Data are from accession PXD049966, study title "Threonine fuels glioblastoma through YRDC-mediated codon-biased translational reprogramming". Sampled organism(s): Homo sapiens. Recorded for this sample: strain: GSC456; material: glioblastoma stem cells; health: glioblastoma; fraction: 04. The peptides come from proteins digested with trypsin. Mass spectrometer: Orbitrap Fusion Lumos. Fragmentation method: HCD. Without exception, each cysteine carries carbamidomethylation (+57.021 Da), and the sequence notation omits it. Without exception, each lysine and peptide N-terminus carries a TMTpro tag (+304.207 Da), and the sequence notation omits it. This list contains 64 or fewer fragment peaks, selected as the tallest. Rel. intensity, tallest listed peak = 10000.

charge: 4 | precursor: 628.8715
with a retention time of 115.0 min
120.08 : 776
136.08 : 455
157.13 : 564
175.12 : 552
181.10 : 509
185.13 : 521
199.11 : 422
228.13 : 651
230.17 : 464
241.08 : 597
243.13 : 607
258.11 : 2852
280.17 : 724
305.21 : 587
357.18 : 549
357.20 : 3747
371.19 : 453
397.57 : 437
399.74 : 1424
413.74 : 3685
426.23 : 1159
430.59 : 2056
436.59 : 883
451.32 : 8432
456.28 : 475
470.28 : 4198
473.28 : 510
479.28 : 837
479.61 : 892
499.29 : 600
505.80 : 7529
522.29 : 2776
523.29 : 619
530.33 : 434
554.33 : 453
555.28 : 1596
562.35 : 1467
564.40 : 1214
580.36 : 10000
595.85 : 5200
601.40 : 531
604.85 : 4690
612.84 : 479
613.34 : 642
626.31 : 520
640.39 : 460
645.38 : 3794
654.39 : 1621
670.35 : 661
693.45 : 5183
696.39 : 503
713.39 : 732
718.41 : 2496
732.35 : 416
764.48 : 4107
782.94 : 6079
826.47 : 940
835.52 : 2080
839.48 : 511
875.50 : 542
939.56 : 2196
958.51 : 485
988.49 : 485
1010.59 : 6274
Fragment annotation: {"y1": 451.32, "y2": 580.36, "y3": 693.45, "y4": 764.48, "y5": 835.52, "b2": 499.29, "b4": 713.39, "b4^2+": 357.20, "b5": 826.47, "b5^2+": 413.74, "b6": 939.56, "b6^2+": 470.28, "b7": 1010.59, "b7^2+": 505.80, "b8^2+": 554.33, "b9^2+": 604.85, "b10^2+": 654.39, "b11^2+": 718.41, "b12^2+": 782.94, "b13^2+": 839.48, "y2-H2O": 562.35, "y7-H2O^2+": 530.33, "b9-H2O^2+": 595.85, "b10-H2O^2+": 645.38, "int(LA-CO)": 157.13, "int(PT-H2O)": 181.10, "int(LA)": 185.13, "int(PT)": 199.11, "int(VQ)": 228.13, "int(EL)": 243.13, "int(QE)": 258.11, "int(VQE)": 357.18, "int(QEL)": 371.19, "int(PTVQ)": 426.23, "int(PTVQE)": 555.28, "tag ion": 305.21}
Proposed peptide: GHVDILAPTVQELAALEK
Assignment confidence: 99%
Mods: only the fixed ones
Calculated monoisotopic mass: 2511.4558 Da
Mass error: +0.4 ppm
Cleavages seen: 15 of 17
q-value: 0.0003